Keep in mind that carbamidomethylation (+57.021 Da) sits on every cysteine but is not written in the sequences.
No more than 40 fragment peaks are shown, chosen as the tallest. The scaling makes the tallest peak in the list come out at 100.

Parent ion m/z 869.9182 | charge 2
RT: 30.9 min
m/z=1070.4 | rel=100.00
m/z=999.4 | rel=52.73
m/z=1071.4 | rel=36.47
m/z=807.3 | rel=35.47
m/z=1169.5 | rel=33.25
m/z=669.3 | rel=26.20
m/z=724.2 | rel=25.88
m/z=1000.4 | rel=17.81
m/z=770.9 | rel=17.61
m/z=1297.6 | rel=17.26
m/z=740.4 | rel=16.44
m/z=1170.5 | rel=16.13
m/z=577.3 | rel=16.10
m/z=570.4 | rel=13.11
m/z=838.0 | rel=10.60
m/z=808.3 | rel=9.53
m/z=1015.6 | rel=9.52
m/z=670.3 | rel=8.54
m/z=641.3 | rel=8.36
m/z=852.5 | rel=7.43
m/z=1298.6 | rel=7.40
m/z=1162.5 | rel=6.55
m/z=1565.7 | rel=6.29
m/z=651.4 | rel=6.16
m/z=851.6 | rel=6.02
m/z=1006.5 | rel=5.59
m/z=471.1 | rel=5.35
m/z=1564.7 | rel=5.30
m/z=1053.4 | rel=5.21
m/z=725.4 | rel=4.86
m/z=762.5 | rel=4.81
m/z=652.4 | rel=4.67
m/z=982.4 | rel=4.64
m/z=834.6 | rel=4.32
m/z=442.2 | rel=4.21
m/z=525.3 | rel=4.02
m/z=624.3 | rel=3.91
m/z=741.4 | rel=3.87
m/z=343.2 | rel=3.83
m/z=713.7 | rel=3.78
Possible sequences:
  VVDGAQVAQFM(ox)CELR (prob. 0.99)
Calculated mass: 1737.8178 Da | Bonds covered: 8 of 14 | From protein: Dihydrolipoyllysine-residue acyltransferase component of branched-chain alpha-ketoacid dehydrogenase complex (bkdC, O06159) | Residues: 366-380 | Neutral mass: 1737.822 Da | Order not fixed by the main ion series: D3-A5, Q9-F10, C12-L14
Identified fragments: 343.2 a4, 442.2 b5, 570.4 b6, 577.3 y4, 641.3 a7, 651.4 b7-18, 669.3 b7, 670.3 b7 isotope, 724.2 y5, 725.4 y5 isotope, 740.4 b8, 741.4 b8 isotope, 770.9 y13^2, 982.4 y7-17, 999.4 y7, 1000.4 y7 isotope, 1015.6 b10, 1053.4 y8-17, 1070.4 y8, 1071.4 y8 isotope, 1162.5 b11, 1169.5 y9, 1170.5 y9 isotope, 1297.6 y10, 1298.6 y10 isotope, 1564.7 b14, 1565.7 b14 isotope

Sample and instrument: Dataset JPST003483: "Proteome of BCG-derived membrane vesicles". Sample origin: Mycobacterium tuberculosis variant bovis BCG. Recorded for this sample: strain: BCG; material: membrane vesicles; extract: SDS-PAGE in-gel tryptic digest. Enzyme used for proteolysis: trypsin. MS/MS acquired on LTQ Orbitrap Velos Pro. Expect fragment mass errors of up to 0.5 m/z.